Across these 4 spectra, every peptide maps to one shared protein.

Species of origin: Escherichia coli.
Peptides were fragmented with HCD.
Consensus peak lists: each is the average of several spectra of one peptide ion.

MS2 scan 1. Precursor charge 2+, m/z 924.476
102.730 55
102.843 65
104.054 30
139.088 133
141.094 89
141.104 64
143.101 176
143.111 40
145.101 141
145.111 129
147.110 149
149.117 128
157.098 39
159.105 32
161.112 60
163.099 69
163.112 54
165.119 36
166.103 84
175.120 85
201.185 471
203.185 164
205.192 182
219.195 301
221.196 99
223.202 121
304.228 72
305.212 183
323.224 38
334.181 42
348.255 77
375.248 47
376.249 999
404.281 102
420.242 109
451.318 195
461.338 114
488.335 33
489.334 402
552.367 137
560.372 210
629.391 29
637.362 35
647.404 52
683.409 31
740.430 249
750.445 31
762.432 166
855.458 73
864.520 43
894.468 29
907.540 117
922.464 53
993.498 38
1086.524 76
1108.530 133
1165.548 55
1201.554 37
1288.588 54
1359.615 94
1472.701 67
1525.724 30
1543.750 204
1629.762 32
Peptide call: (+304.21)-AIASDC(+57.02)ADGMTK(+304.21) (99%)
Annotation: 376.249 (b1), 489.334 (b2), 740.430 (y4), 560.372 (b3), 451.318 (y1), 305.212 (tag ion), 762.432 (b5), 552.367 (y2), 1108.530 (b8), 461.338 (a2), 1359.615 (y10), 348.255 (a1), 1086.524 (y7), 855.458 (y5), 1472.701 (y11), 1165.548 (b9), 1288.588 (y9), 922.464 (b6), 647.404 (b4), 993.498 (b7), 1201.554 (y8), 683.409 (y3), 104.054 (Imm-M), 894.468 (a6), 629.391 (b4-H2O)

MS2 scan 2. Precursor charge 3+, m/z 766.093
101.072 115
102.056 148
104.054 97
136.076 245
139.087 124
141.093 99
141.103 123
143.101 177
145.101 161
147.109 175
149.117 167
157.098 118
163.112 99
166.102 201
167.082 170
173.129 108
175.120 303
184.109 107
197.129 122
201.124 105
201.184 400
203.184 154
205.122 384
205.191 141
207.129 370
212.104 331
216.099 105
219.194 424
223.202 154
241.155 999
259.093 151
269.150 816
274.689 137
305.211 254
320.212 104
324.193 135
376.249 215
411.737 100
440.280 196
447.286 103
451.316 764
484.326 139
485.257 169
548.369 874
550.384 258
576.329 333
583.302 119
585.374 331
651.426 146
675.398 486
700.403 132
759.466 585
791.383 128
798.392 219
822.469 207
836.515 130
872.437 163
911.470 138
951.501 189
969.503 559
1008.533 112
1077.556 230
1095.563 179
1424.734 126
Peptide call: (+304.21)-AAEVFEGSITDLPNPK(+304.21) (99%)
Annotation: 548.369 (y2), 451.316 (y1), 759.466 (y4), 675.398 (b4), 576.329 (b3), 305.211 (tag ion), 1077.556 (b8-H2O), 376.249 (b1), 822.469 (b5), 951.501 (b6), 1095.563 (b8), 102.056 (Imm-E), 274.689 (y2++), 1424.734 (b11), 1008.533 (b7), 447.286 (b2)

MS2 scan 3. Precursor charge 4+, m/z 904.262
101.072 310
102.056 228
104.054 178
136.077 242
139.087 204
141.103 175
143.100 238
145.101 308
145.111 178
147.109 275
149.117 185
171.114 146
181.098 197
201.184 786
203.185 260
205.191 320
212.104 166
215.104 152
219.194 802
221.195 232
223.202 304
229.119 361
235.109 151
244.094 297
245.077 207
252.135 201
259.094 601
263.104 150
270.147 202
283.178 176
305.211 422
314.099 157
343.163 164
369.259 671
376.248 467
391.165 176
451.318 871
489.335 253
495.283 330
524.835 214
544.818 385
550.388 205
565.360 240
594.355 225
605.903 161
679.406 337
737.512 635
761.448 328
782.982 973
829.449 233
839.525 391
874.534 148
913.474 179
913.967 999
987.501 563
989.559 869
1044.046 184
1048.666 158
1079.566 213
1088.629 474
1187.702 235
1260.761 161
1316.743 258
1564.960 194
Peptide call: (+304.21)-ALGSQIDVVEMFDQVIPAADK(+304.21)DIVK(+304.21) (99%)
Annotation: 782.982 (y9++), 451.318 (y1), 989.559 (b7), 1088.629 (b8), 376.248 (b1), 305.211 (tag ion), 839.525 (y10++), 761.448 (b5), 101.072 (Imm-Q), 1316.743 (b10), 489.335 (b2), 1187.702 (b9), 102.056 (Imm-E), 550.388 (y2), 1564.960 (y9), 104.054 (Imm-M), 391.165 (int FDQ), 343.163 (int DQV), 605.903 (y5++), 874.534 (b6)

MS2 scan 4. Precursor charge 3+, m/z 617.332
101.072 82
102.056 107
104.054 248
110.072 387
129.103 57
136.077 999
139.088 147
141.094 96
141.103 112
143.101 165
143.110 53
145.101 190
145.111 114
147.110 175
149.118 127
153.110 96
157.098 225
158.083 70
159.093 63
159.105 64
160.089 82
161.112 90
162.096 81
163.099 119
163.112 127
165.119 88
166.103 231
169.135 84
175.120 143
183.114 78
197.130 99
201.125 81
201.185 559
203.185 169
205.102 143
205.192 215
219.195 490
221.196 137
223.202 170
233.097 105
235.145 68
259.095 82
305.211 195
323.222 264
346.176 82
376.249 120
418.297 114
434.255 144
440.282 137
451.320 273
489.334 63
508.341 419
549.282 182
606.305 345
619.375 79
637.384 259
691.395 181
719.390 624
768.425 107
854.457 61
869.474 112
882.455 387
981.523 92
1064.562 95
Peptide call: (+304.21)-EDGIYVTMEGK(+304.21) (99%)
Annotation: 136.077 (Imm-Y), 719.390 (b4), 508.341 (y2), 882.455 (b5), 606.305 (b3), 451.320 (y1), 637.384 (y3), 104.054 (Imm-M), 305.211 (tag ion), 549.282 (b2), 691.395 (a4), 434.255 (b1), 869.474 (y5), 768.425 (y4), 102.056 (Imm-E), 1064.562 (b7-H2O), 981.523 (b6), 619.375 (y3-H2O), 854.457 (a5)

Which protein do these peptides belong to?
Dihydrolipoyl dehydrogenase (lpdA, P0A9P0).

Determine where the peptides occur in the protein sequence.
ALGSQIDVVEMFDQVIPAADKDIVK (196-220), EDGIYVTMEGK (245-255), AIASDCADGMTK (387-398), AAEVFEGSITDLPNPK (455-470).

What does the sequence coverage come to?
Coverage = 64/474 residues = 14%.